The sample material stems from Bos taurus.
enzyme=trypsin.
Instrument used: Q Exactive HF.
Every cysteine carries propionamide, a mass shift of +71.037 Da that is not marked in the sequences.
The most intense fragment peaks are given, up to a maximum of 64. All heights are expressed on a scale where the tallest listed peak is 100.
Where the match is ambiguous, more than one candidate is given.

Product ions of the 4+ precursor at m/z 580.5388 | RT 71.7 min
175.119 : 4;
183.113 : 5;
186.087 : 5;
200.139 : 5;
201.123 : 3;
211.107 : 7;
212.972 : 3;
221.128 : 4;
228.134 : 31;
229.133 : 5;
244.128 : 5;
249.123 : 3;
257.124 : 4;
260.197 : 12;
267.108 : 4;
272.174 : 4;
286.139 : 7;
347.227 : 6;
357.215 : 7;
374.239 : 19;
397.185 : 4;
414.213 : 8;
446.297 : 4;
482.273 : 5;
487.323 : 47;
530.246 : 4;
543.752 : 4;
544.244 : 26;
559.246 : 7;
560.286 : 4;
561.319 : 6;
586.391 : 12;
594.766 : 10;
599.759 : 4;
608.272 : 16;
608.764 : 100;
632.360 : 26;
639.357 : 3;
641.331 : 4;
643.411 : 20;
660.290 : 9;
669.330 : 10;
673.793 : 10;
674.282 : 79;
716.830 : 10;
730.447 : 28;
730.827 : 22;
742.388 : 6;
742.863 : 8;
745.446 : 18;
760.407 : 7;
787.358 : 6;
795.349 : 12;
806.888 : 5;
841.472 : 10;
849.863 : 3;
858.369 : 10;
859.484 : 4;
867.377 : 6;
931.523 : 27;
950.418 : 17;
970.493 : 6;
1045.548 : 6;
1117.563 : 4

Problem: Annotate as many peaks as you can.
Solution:
- int. IN-CO, 200.139
- int. IN, 228.134
- int. SGV, 244.128
- y_2+, 260.197
- int. HE, 267.108
- y_3-NH3+, 357.215
- y_3+, 374.239
- int. LYH, 414.213
- y_4+, 487.323
- b_9++, 544.244
- b_5+, 559.246
- y_5+, 586.391
- b_10-H2O++, 599.759
- b_10++, 608.764
- y_6+, 643.411
- y_7+, 730.447
- b_12++, 730.827
- b_7+, 787.358
- b_13++, 795.349
- y_8-H2O+, 841.472
- b_15-H2O++, 858.369
- y_8+, 859.484
- b_15++, 867.377
- b_8+, 950.418

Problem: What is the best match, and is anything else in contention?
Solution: {"TREGN[+0.9840]DLYHEMIESGVINLK": 0.95}